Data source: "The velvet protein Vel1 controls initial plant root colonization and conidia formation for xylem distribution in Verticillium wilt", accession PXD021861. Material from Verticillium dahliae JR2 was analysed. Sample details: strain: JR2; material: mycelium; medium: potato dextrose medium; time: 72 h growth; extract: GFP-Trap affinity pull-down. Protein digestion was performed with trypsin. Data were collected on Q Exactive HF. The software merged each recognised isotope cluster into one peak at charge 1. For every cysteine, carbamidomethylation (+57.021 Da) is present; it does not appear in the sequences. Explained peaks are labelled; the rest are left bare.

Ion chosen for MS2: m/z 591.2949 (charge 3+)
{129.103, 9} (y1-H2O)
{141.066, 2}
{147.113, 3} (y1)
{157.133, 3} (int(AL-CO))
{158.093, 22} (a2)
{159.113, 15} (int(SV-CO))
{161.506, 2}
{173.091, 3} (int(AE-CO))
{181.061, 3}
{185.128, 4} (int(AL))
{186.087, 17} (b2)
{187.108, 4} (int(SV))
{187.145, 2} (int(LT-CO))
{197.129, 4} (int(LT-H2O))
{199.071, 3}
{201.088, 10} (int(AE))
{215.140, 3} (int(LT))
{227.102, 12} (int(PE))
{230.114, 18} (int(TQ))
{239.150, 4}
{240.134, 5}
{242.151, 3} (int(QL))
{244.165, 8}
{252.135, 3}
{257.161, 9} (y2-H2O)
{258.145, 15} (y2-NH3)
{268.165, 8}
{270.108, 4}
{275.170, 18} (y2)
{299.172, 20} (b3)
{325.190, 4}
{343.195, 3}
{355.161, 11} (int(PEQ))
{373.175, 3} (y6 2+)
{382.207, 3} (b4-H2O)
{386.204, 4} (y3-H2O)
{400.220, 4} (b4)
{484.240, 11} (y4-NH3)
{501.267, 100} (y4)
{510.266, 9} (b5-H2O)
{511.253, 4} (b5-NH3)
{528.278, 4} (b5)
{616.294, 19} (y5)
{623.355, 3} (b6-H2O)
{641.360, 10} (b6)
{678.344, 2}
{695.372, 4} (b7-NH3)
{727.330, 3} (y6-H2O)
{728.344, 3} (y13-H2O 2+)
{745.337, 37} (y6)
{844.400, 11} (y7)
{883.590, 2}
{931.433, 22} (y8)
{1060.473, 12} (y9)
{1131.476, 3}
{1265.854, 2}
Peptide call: NALTQLAESVEDPEQK
ID confidence: 99%
Modifications: none
Chemical formula: C74H122N20O30
Monoisotopic mass: 1770.8636 Da
Error: -0.4 ppm
Matched intensity: 89%
Backbone bonds with an ion: 13 of 15
Stretches of unproven order: N1-A2, P13-E14